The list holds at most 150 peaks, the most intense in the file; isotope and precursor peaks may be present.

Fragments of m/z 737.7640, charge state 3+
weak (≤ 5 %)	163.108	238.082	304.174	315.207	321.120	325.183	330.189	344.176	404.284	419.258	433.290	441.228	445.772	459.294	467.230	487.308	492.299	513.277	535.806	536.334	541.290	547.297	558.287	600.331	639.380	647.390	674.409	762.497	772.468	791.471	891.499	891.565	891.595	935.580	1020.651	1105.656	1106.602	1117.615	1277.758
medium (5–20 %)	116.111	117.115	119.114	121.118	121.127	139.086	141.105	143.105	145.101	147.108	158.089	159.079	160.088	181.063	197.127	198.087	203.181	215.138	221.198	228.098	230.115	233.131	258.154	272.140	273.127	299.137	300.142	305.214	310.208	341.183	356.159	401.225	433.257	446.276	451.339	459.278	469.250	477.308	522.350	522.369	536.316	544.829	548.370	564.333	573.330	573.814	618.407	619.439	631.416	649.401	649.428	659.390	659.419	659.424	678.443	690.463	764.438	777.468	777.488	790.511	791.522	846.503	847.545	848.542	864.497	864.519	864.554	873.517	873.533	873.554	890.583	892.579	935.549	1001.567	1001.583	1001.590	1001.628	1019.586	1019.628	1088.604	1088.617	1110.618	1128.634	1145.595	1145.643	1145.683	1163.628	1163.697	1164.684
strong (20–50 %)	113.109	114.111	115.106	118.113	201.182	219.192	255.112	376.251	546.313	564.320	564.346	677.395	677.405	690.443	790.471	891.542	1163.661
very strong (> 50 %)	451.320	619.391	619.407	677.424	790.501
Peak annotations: 451.32: y1 +K[iTRAQ8plex], 522.35: y2 +A, 619.41: y3 +P, 310.21: y3++, 690.44: y4 +A, 777.47: y5 +S, 864.52: y6 +S, 935.55: y7 +A, 1105.66: y9 +GL, 376.25: b1 +[iTRAQ8plex]-A, 564.33: b3 +TS, 677.41: b4 +L, 790.50: b5 +L, 891.54: b6 +T, 1019.59: b7 +Q, 1163.66: b9 +SG, 846.50: y6-H2O, 459.28: y7-H2O++, 459.29: b2-H2O, 546.31: b3-H2O, 659.39: b4-H2O, 873.53: b6-H2O, 1001.59: b7-H2O, 1088.62: b8-H2O, 1145.64: b9-H2O, 536.33: a3, 305.21: cleaved tag, 113.11: reporter ion, 114.11: reporter ion, 115.11: reporter ion, 116.11: reporter ion, 117.12: reporter ion, 118.11: reporter ion, 119.11: reporter ion, 121.12: reporter ion
Interpretation: [iTRAQ8plex]-ATSLLTQSGLASSAPAK[iTRAQ8plex], 0.99
Calculated monoisotopic mass: 2210.2732 Da
Explained intensity: 41%
Bonds covered: 15 of 16
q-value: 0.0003
Source protein: Ribosomal L1 domain-containing protein 1 (Rsl1d1, Q8BVY0)
Location: 309-325
Protein's organism: Mus musculus
Precursor neutral mass: 2210.270 Da
Residues the ladder does not order: T2-S3

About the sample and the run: Organism of origin: Mus musculus. Protease for the digest: trypsin. Instrument = TripleTOF 5600.